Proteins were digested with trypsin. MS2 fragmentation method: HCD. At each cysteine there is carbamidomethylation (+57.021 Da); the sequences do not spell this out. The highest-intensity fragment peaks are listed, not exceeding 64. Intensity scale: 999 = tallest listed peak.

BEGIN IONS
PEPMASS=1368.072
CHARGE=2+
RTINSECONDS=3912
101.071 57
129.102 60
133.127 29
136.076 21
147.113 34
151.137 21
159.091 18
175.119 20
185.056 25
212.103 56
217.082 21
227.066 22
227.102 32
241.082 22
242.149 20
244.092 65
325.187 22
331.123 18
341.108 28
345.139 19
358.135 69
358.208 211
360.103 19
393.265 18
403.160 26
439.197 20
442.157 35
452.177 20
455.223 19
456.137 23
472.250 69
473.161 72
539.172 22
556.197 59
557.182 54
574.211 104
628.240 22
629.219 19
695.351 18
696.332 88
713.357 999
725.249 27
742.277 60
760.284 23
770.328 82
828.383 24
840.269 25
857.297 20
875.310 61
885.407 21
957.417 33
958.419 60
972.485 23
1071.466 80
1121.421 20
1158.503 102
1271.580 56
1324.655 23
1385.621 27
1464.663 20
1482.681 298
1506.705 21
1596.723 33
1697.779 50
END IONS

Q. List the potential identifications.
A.
#1 NDQDTWDYTNPNLSGQ(+0.98)GDPGSNPNK: secure

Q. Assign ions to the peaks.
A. immonium Q at 101.07, y1-H2O at 129.10, immonium Y at 136.08, y1 at 147.11, immonium W at 159.09, NP internal at 212.10, DT internal at 217.08, DQ internal at 244.09, PNL internal at 325.19, SGQ(+0.98)G internal at 331.12, b3-NH3 at 341.11, QDT internal at 345.14, b3 at 358.14, y3 at 358.21, DTW internal at 403.16, y4-NH3 at 455.22, b4-NH3 at 456.14, y4 at 472.25, b4 at 473.16, b5-H2O at 556.20, b5-NH3 at 557.18, b5 at 574.21, y7-H2O at 695.35, y7-NH3 at 696.33, y7 at 713.36, b6-H2O at 742.28, b6 at 760.28, y8 at 828.38, b7-H2O at 857.30, b7 at 875.31, y9 at 885.41, y11 at 1071.47, b9-H2O at 1121.42, y12 at 1158.50, y13 at 1271.58, y14 at 1385.62, y15-H2O at 1464.66, y15 at 1482.68, y16 at 1596.72, y17 at 1697.78

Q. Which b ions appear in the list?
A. b3, b4, b5, b6 and b7.

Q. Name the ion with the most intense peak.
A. m/z 713.357 is assigned as y7, that is, the last 7 residues (PGSNPNK), charge 1+.

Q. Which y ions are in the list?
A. y1, y3, y4, y7, y8, y9, y11, y12, y13, y14, y15, y16 and y17.